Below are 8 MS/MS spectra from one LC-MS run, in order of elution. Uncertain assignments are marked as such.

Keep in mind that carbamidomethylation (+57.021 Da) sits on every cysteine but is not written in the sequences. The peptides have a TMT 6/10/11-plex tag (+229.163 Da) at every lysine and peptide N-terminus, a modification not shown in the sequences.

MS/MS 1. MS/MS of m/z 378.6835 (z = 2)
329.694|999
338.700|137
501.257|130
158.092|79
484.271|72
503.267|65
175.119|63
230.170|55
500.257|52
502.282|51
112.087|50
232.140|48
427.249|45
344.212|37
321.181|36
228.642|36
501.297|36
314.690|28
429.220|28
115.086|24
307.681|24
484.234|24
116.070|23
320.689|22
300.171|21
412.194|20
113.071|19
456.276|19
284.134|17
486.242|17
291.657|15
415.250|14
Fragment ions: none made
Proposed peptide: no reliable match

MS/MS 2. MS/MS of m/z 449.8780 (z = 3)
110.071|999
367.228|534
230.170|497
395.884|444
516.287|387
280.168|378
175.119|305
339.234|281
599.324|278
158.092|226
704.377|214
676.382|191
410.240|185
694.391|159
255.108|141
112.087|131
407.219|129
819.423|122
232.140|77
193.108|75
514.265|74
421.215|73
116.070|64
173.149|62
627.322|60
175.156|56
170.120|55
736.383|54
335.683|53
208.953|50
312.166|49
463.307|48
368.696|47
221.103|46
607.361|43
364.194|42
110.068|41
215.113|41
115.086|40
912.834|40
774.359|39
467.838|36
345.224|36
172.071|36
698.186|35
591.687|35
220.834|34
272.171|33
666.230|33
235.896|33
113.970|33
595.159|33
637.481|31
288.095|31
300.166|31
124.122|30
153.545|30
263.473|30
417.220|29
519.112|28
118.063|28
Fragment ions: [(175.119, "y1+ +R"), (232.140, "y2+ +G"), (345.224, "y3+ +L"), (516.287, "y5+ +GN"), (367.228, "b1+ +H"), (514.265, "b2+ +M[Oxidation]"), (158.092, "y1-NH3+"), (215.113, "y2-NH3+"), (599.324, "y6-H3PO4+"), (300.166, "y6-H3PO4++"), (736.383, "y7-H3PO4+"), (368.696, "y7-H3PO4++"), (339.234, "a1+"), (417.220, "precursor-H3PO4+++"), (172.071, "GN internal"), (110.071, "H immonium"), (112.087, "R-NH3 immonium"), (230.170, "cleaved tag")]
Proposed peptide: HM[Oxidation]HT[Phospho]GNLGR
Chance of being right: 0.95
Monoisotopic mass: 1346.6118 Da
Error: +0.3 ppm
Share of listed intensity explained: 54%
Cleavages seen: 6 of 8

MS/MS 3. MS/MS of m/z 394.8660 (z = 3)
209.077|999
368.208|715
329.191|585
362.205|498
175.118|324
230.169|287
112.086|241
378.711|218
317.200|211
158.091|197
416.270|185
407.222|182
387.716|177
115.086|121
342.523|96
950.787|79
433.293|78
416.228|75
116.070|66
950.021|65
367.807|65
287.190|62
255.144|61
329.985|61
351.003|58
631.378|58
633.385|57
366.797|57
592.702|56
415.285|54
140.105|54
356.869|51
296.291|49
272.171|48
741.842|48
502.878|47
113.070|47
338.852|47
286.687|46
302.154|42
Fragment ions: [(175.118, "y1+ +R"), (272.171, "y2+ +P"), (329.191, "y3+ +G"), (317.200, "b1+ +S"), (416.270, "b2+ +V"), (286.687, "b3++ +R"), (158.091, "y1-NH3+"), (255.144, "y2-NH3+"), (378.711, "b5-H3PO4++"), (407.222, "b6-H3PO4++"), (362.205, "precursor-H3PO4+++"), (112.086, "R-NH3 immonium"), (230.169, "cleaved tag")]
Proposed peptide: SVRS[Phospho]DGPR
Chance of being right: 0.90
Monoisotopic mass: 1181.5757 Da
Error: +0.4 ppm
Share of listed intensity explained: 48%
Cleavages seen: 6 of 7

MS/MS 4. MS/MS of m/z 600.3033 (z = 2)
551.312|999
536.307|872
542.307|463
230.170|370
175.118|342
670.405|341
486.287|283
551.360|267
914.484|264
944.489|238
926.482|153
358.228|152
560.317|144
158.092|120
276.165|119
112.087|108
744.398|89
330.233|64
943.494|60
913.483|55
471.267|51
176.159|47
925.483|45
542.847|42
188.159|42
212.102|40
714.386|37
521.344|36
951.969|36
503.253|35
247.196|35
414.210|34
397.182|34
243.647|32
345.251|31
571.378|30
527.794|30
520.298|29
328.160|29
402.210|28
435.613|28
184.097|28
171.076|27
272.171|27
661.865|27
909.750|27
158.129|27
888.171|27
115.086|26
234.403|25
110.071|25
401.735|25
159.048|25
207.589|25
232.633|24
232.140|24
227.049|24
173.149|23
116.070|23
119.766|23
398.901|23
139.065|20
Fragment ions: [(175.118, "y1+ +R"), (276.165, "y2+ +T"), (358.228, "b1+ +Q"), (486.287, "b2+ +Q"), (670.405, "b4+ +LA"), (158.092, "y1-NH3+"), (503.253, "y5-H3PO4+"), (744.398, "y7-H3PO4+"), (330.233, "a1+"), (571.378, "a3+"), (551.312, "precursor-H3PO4++"), (112.087, "R-NH3 immonium"), (230.170, "cleaved tag")]
Proposed peptide: QQLASS[Phospho]TR
Chance of being right: 0.55
Not ruled out: QQLAS[Phospho]STR (0.30)

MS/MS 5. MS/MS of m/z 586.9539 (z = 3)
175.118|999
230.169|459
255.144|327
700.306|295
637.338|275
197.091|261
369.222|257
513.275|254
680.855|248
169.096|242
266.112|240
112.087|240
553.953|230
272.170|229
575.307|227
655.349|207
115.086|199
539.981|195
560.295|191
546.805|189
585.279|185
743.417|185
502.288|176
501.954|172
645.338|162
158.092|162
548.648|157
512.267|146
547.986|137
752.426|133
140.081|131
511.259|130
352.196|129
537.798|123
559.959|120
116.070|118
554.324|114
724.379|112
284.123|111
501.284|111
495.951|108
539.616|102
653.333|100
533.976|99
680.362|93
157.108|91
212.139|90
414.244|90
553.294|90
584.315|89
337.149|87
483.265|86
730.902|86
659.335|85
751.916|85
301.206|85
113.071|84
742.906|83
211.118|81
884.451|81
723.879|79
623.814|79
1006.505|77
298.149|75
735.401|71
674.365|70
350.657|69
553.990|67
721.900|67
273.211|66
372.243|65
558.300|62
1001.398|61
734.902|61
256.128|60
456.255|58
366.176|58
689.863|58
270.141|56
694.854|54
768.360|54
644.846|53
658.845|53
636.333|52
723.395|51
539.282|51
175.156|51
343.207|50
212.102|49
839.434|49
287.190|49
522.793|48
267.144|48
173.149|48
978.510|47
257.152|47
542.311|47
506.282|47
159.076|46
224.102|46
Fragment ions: [(175.118, "y1+ +R"), (272.170, "y2+ +P"), (369.222, "y3+ +P"), (584.315, "b4+"), (157.108, "y1-H2O+"), (158.092, "y1-NH3+"), (255.144, "y2-NH3+"), (352.196, "y3-NH3+"), (1006.505, "b10-H2O+"), (256.128, "SPA internal"), (112.087, "R-NH3 immonium"), (230.169, "cleaved tag")]
Proposed peptide: DPAAAAGGSPAS[Phospho]QPPR
Chance of being right: 0.50
Not ruled out: DPAAAAGGS[Phospho]PASQPPR (0.35)

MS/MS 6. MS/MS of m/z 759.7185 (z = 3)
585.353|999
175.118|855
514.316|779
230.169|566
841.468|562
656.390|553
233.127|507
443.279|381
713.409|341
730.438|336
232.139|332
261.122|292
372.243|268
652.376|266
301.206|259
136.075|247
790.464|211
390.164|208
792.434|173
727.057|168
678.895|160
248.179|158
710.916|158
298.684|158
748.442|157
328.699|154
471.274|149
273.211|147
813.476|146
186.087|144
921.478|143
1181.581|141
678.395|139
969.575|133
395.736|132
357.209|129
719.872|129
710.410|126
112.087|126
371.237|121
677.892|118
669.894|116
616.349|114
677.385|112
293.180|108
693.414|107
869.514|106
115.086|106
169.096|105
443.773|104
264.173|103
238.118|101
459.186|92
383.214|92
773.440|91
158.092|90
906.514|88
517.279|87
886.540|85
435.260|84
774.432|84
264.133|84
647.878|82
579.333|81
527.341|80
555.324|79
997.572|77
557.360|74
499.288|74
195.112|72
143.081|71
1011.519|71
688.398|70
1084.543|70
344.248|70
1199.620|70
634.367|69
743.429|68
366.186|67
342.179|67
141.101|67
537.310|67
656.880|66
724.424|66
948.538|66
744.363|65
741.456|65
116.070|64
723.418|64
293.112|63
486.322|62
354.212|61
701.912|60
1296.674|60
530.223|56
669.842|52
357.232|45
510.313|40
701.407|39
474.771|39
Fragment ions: [(175.118, "y1+ +R"), (527.341, "y4+ +PVR"), (264.173, "y4++"), (301.206, "b1+ +A"), (372.243, "b2+ +A"), (443.279, "b3+ +A"), (514.316, "b4+ +A"), (585.353, "b5+ +A"), (656.390, "b6+ +A"), (713.409, "b7+ +G"), (841.468, "b8+ +Q"), (158.092, "y1-NH3+"), (510.313, "y4-NH3+"), (298.684, "y5-H2O++"), (693.414, "y6-H2O+"), (790.464, "y7-H2O+"), (395.736, "y7-H2O++"), (948.538, "y9-H2O+"), (474.771, "y9-H2O++"), (273.211, "a1+"), (344.248, "a2+"), (486.322, "a4+"), (557.360, "a5+"), (813.476, "a8+"), (115.086, "AA-CO internal"), (141.101, "AP-CO internal"), (143.081, "AA internal"), (169.096, "AP internal"), (186.087, "GQ internal"), (195.112, "PP internal"), (537.310, "PSPVR internal"), (634.367, "PPSPVR internal"), (112.087, "R-NH3 immonium"), (136.075, "Y immonium"), (230.169, "cleaved tag")]
Proposed peptide: AAAAAAGQPY[Phospho]ESAPPSPVRR selected as M+1
Chance of being right: 0.90
Monoisotopic mass: 2275.1313 Da
Share of listed intensity explained: 52%
Cleavages seen: 10 of 19

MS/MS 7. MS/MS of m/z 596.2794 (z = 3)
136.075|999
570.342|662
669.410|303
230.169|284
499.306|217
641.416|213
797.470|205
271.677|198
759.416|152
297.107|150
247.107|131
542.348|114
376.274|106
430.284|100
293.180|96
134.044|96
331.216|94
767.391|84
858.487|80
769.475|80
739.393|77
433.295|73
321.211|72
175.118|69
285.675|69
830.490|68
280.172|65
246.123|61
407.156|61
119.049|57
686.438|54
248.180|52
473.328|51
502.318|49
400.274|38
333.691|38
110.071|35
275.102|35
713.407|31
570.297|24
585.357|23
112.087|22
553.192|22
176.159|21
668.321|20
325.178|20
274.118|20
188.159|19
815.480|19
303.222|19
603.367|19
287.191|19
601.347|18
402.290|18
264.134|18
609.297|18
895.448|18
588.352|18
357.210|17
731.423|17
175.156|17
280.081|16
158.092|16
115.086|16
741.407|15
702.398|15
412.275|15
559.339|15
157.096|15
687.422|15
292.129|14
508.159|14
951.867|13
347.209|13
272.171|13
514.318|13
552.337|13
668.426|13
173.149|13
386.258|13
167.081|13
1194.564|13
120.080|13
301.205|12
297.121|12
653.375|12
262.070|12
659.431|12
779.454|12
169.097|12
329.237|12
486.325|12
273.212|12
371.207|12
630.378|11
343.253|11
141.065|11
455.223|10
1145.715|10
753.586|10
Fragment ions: none made
Proposed peptide: no peptide assigned

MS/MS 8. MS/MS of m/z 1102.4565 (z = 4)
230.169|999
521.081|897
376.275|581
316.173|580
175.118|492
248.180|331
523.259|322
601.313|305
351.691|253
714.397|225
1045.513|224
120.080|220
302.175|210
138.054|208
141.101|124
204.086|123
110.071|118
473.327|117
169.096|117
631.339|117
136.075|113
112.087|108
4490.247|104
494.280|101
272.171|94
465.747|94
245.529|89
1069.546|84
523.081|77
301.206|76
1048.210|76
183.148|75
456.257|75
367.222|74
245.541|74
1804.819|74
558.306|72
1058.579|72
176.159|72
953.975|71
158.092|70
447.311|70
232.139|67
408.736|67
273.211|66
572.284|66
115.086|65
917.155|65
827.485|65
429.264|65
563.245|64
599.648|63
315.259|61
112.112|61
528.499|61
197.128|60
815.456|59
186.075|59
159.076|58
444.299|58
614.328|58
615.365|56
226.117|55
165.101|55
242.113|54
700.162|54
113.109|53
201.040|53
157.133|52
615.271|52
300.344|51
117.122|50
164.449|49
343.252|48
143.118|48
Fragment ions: none made
Proposed peptide: unidentified

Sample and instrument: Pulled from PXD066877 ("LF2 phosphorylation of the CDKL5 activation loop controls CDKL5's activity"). Species of origin: Chlamydomonas reinhardtii. Proteins were proteolysed with trypsin. Spectra were acquired by HCD fragmentation.